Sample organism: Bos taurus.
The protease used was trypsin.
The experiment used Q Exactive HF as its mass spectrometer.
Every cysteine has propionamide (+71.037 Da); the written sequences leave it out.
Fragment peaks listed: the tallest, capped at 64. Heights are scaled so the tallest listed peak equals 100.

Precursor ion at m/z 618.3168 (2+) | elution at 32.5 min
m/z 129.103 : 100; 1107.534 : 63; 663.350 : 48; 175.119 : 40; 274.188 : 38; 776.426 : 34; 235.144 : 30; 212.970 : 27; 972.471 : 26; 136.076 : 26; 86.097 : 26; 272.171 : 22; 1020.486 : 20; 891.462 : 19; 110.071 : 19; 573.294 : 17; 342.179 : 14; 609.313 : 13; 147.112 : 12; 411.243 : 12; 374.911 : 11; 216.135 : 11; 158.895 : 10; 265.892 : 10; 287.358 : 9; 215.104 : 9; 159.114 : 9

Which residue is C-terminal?
R, arginine.

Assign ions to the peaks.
{"y1": 175.119, "y2": 274.188, "y5": 663.350, "y6": 776.426, "y7": 891.462, "y8": 1020.486, "y9": 1107.534, "b2": 216.135, "b5": 573.294, "parent-H2O^2+": 609.313, "imm L/I": 86.097, "imm Y": 136.076}

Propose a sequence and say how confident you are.
KSEDLPYEVR
Reliability: very strong, 99%

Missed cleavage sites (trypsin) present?
Uncut after K1; total 1.

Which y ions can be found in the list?
y1, y2, y5, y6, y7, y8 and y9.

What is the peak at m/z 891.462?
The ion observed at m/z 891.462 is y7. It represents the last 7 residues (DLPYEVR), charge 1+.

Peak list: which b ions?
b2 and b5.